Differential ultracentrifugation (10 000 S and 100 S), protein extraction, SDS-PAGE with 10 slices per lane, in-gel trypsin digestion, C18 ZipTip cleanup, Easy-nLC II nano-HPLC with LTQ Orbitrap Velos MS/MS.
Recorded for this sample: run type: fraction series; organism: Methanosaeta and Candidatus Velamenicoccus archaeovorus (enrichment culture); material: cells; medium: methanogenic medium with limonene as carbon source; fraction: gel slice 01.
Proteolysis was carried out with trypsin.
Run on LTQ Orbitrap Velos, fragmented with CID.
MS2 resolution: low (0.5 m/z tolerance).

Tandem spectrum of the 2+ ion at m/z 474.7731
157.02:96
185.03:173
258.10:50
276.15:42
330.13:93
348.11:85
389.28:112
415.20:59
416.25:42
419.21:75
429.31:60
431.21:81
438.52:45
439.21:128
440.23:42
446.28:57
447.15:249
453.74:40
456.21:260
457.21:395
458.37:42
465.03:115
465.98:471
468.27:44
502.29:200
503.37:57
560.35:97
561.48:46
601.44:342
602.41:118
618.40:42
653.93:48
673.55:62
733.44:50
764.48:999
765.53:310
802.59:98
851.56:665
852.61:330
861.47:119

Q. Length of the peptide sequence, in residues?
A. Peptide length = 8 residues.

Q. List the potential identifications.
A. PSYVILEK (prob. 99%)

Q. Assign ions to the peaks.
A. y6 = 764.48; y7 = 851.56; precursor-H2O++ = 465.98; y5 = 601.44; y7 iso1 = 852.61; y6 iso1 = 765.53; b4 = 447.15; y4 = 502.29; b2 = 185.03; y5 iso1 = 602.41; y3 = 389.28; b7 = 802.59; b5 = 560.35; a2 = 157.02; b3-H2O = 330.13; b3 = 348.11; a4 = 419.21; b6 = 673.55; b4-H2O = 429.31; y4 iso1 = 503.37; y2-H2O = 258.10; b5 iso1 = 561.48; y2 = 276.15

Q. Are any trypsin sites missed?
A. No missed sites.

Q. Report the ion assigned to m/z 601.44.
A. At m/z 601.44 the ion is y5, which denotes the last 5 residues (VILEK), charge 1+.